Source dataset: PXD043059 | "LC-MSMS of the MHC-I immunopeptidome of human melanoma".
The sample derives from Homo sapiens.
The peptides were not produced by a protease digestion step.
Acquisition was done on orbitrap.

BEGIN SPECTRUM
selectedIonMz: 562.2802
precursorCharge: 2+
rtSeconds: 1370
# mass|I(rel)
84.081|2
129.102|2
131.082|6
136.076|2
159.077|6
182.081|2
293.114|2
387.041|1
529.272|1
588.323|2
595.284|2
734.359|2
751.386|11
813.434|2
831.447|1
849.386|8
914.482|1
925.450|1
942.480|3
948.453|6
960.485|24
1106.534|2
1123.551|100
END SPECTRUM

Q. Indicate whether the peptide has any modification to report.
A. No.

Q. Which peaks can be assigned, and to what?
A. p+ = 1123.55, y5+ = 751.39, y6-NH3+ = 849.39, b2+ = 159.08, a2+ = 131.08, y7-NH3+ = 948.45, b8+ = 942.48, b7+ = 813.43, y1+ = 182.08, immonium Y = 136.08, y4+ = 595.28, y2-H2O+ = 293.11, y5-NH3+ = 734.36, b5+ = 529.27, b8-NH3+ = 925.45, a8+ = 914.48

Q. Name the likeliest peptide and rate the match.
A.
1. SAVDRQREY	secure, 99%